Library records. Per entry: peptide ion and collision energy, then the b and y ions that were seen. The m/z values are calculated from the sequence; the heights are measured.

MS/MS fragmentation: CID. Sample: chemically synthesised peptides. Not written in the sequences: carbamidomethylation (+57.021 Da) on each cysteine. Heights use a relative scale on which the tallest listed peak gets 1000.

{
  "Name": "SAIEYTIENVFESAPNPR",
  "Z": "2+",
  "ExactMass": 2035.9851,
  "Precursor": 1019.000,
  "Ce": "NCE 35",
  "mass": [386.2146, 401.2031, 483.2674, 554.3045, 564.2664, 630.3044, 641.3365, 665.3141, 737.3702, 770.3792, 778.3981, 818.9019, 883.4232, 907.4407, 917.4476, 939.9653, 975.4838, 1021.4836, 1120.5521, 1130.5588, 1259.6014, 1267.6205, 1372.6855, 1396.6631, 1473.7333, 1483.6951, 1554.7322, 1636.7965, 1651.7850, 1765.8279, 1765.8391, 1862.8807, 1878.9232],
  "rel": [20, 11, 1000, 538, 26, 7, 525, 39, 5, 420, 47, 18, 454, 91, 583, 20, 25, 9, 441, 332, 336, 195, 105, 281, 109, 292, 389, 36, 11, 179, 179, 8, 1],
  "assignment": ["y(3)", "b(4)", "y(4)", "y(5)", "b(5)", "y(11)++", "y(6)", "b(6)", "y(13)++", "y(7)", "b(7)", "y(14)++", "y(15)++", "b(8)", "y(8)", "y(16)++", "y(17)++", "b(9)", "b(10)", "y(10)", "y(11)", "b(11)", "y(12)", "b(12)", "y(13)", "b(13)", "b(14)", "y(14)", "b(15)", "b(16)", "y(15)", "b(17)", "y(16)"]
}

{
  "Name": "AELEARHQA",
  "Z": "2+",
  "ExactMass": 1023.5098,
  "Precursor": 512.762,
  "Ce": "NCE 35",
  "mass": [201.0870, 218.1135, 291.6590, 314.1711, 355.1725, 356.1803, 404.2090, 412.7223, 443.2137, 468.2383, 477.2436, 582.3107, 670.3519, 711.3533, 807.4108, 824.4373, 935.4694, 953.4799],
  "rel": [249, 62, 35, 112, 115, 66, 121, 1000, 78, 925, 414, 352, 143, 279, 360, 201, 1, 4],
  "assignment": ["b(2)", "y(2)", "y(5)++", "b(3)", "y(3)", "y(6)++", "b(7)++", "y(7)++", "b(4)", "b(8)++", "y(8)++", "y(5)", "b(6)", "y(6)", "b(7)", "y(7)", "b(8)", "y(8)"]
}

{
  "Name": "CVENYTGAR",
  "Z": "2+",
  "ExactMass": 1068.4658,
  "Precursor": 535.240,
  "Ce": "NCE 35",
  "mass": [175.1190, 246.1561, 260.1064, 284.1479, 303.1775, 341.1694, 389.1489, 404.2252, 455.2249, 503.1919, 567.2885, 666.2552, 681.3315, 767.3029, 810.3741, 824.3243, 895.3615, 909.4424],
  "rel": [24, 19, 217, 1, 139, 3, 137, 286, 9, 77, 154, 95, 310, 35, 1000, 10, 15, 20],
  "assignment": ["y(1)", "y(2)", "b(2)", "y(5)++", "y(3)", "y(6)++", "b(3)", "y(4)", "y(8)++", "b(4)", "y(5)", "b(5)", "y(6)", "b(6)", "y(7)", "b(7)", "b(8)", "y(8)"]
}

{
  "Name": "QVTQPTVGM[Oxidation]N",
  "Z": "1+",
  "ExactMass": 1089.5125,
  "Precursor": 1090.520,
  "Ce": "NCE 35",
  "mass": [329.1819, 337.1176, 436.1860, 457.2405, 537.2337, 554.2933, 634.2865, 655.3409, 754.4094, 762.3451, 811.4308, 863.3928, 958.4662, 962.4612],
  "rel": [3, 9, 33, 11, 27, 11, 1000, 36, 291, 111, 34, 141, 180, 7],
  "assignment": ["b(3)", "y(3)", "y(4)", "b(4)", "y(5)", "b(5)", "y(6)", "b(6)", "b(7)", "y(7)", "b(8)", "y(8)", "b(9)", "y(9)"]
}

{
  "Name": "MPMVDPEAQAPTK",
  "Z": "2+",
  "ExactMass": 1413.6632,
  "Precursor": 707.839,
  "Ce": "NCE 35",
  "mass": [229.1005, 248.1605, 345.2133, 360.1410, 416.2504, 421.2243, 459.2094, 478.7378, 528.2720, 544.3090, 574.2364, 593.7922, 615.3461, 642.3187, 671.2891, 744.3887, 800.3317, 841.4414, 871.3688, 956.4683, 999.4274, 1055.5367, 1070.4645, 1167.5173, 1186.5773, 1268.5649, 1283.6300],
  "rel": [39, 5, 66, 164, 60, 7, 120, 24, 4, 27, 495, 39, 54, 551, 7, 21, 30, 1000, 18, 677, 48, 269, 87, 3, 135, 10, 48],
  "assignment": ["b(2)", "y(2)", "y(3)", "b(3)", "y(4)", "y(8)++", "b(4)", "y(9)++", "y(10)++", "y(5)", "b(5)", "y(11)++", "y(6)", "y(12)++", "b(6)", "y(7)", "b(7)", "y(8)", "b(8)", "y(9)", "b(9)", "y(10)", "b(10)", "b(11)", "y(11)", "b(12)", "y(12)"]
}

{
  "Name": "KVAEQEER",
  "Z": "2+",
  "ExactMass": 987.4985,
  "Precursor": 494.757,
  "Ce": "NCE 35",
  "mass": [175.1190, 228.1707, 281.1350, 299.2078, 304.1616, 407.7007, 428.2504, 430.7090, 433.2041, 561.2627, 685.3515, 690.3053, 761.3424, 814.3941, 860.4108],
  "rel": [104, 79, 6, 28, 429, 19, 54, 24, 30, 257, 238, 156, 1000, 161, 733],
  "assignment": ["y(1)", "b(2)", "y(4)++", "b(3)", "y(2)", "b(7)++", "b(4)", "y(7)++", "y(3)", "y(4)", "b(6)", "y(5)", "y(6)", "b(7)", "y(7)"]
}